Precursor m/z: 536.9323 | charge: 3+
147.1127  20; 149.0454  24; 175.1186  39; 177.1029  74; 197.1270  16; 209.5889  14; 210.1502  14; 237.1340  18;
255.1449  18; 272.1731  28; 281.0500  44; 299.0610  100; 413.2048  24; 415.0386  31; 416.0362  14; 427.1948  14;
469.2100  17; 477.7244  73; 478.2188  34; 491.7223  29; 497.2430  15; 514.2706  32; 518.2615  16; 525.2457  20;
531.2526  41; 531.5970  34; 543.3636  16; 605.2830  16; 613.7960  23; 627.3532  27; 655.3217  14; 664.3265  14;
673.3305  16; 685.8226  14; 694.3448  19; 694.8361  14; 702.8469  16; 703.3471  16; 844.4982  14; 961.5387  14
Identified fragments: a2 at 177.1029; parent-NH3^3 at 531.2526; y1 at 175.1186; y4 at 514.2706; y2 at 272.1731; y5 at 627.3532; y2-NH3 at 255.1449; y11^2 13C at 703.3471; y11^2 at 702.8469; y4-NH3 at 497.2430
Peptide matches:
1) GFQQLLQELNQPR, carrying a calcium ion in place of two protons (+37.947 Da) at an undetermined site (prob. 0.40)
2) other (prob. 0.60)
Measured neutral mass: 1607.775 Da

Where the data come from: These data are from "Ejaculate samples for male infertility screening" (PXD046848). The analysed material came from Homo sapiens. The sample: material: whole ejaculate; clinical group: healthy normozoospermic fertile. The protein sample was treated with trypsin for digestion. Tandem mass spectra were obtained on Q Exactive HF.